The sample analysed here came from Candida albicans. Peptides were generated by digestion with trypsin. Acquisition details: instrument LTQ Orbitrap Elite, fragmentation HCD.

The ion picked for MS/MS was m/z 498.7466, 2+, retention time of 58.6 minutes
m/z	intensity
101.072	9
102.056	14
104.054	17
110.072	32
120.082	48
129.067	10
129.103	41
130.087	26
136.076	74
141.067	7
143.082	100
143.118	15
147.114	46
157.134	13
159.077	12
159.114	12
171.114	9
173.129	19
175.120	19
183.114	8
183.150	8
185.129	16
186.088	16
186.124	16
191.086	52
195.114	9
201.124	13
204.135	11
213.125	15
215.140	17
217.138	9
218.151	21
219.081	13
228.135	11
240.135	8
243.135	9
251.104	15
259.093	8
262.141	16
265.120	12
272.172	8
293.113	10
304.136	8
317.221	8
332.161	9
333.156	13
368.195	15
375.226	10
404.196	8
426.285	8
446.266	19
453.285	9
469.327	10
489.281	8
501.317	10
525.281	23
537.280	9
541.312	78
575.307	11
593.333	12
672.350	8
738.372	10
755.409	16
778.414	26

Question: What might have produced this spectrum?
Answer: SMGQFALDK
Estimated confidence: firm, 99%

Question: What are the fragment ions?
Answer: 101.072 -> imm. Q; 104.054 -> imm. M; 120.082 -> imm. F; 129.103 -> y1-18; 130.087 -> y1-17; 147.114 -> y1; 191.086 -> a2; 219.081 -> b2; 262.141 -> y2; 333.156 -> GQF internal; 375.226 -> y3; 404.196 -> GQFA internal; 446.266 -> y4; 593.333 -> y5; 778.414 -> y7

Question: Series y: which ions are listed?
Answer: y1, y2, y3, y4, y5 and y7.

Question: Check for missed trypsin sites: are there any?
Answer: Count: 0.

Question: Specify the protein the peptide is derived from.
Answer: Ist2p (IST2, A0A1D8PE41), residues 586 to 594.